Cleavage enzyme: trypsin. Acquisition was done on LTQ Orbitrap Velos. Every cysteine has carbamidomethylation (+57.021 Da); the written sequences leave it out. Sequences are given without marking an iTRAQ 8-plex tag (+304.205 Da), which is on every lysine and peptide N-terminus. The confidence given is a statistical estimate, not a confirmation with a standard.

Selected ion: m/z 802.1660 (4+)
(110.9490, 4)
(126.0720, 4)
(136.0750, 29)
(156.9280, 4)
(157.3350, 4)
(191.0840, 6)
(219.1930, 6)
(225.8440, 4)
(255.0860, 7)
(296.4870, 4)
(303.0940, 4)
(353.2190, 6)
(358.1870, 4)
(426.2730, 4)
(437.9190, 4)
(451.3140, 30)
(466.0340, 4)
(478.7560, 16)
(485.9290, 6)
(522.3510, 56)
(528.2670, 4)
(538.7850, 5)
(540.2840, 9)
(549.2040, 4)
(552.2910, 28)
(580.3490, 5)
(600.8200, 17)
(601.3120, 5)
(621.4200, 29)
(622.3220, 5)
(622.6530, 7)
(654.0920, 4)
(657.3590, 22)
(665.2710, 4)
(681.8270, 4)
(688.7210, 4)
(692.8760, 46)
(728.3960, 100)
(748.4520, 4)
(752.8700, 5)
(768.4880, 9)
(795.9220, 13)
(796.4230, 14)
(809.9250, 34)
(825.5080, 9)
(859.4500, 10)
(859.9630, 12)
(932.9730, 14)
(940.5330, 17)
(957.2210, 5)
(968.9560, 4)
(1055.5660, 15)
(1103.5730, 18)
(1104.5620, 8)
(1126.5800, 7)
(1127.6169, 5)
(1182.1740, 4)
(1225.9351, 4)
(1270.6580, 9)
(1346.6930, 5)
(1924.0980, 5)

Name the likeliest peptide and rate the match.
NTGHLEFPLAAYVM[+15.9949]AGSADN[+0.9840]GFVAK
Chance of being right: 99%
Close rivals: none

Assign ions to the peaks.
728.3960 (b11 2+); 522.3510 (y2); 692.8760 (b10 2+); 809.9250 (b12 2+); 451.3140 (y1); 621.4200 (y3); 136.0750 (immonium Y); 552.2910 (b7 2+); 657.3590 (b9 2+); 1103.5730 (b7); 940.5330 (y6); 600.8200 (b8 2+); 478.7560 (b6 2+); 1055.5660 (y7); 932.9730 (b14 2+); 859.4500 (b13 2+); 768.4880 (y4); 825.5080 (y5); 1270.6580 (y10); 353.2190 (internal-PLAA)

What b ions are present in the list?
b6, b7, b8, b9, b10, b11, b12, b13 and b14.

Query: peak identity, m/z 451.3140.
m/z 451.3140 = y1; the last residue (K), charge 1+.

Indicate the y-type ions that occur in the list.
y1, y2, y3, y4, y5, y6, y7 and y10.